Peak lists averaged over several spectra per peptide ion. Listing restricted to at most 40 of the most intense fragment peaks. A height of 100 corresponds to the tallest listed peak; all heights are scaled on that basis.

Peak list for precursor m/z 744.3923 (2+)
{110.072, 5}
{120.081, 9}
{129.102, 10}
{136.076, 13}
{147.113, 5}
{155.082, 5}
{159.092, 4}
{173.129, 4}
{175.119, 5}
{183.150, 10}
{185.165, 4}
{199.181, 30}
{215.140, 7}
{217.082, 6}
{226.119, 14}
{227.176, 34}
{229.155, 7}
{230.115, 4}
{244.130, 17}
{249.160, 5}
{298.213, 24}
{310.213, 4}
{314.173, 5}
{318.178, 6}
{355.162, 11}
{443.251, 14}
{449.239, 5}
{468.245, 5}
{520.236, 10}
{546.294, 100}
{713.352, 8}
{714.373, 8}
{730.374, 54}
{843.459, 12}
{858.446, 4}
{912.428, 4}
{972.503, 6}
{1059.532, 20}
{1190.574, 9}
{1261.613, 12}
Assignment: LLAMSELPLSDNGK, 99%
Molecular formula: C64H110N16O22S | Theoretical neutral mass: 1486.7701 Da | Explained intensity: 47% | Cleavages seen: 9 of 13
Labelled peaks: y(1)-H2O (129.10) | y(1) (147.11) | a(2) (199.18) | internal SE (217.08) | b(2) (227.18) | b(3) (298.21) | y(3) (318.18) | y(5) (520.24) | y(7)-NH3 (713.35) | y(7) (730.37) | y(8) (843.46) | y(9) (972.50) | y(10) (1059.53) | y(11) (1190.57) | y(12) (1261.61)

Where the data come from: Sample source (organism): Escherichia coli. MS2 fragmentation method: HCD.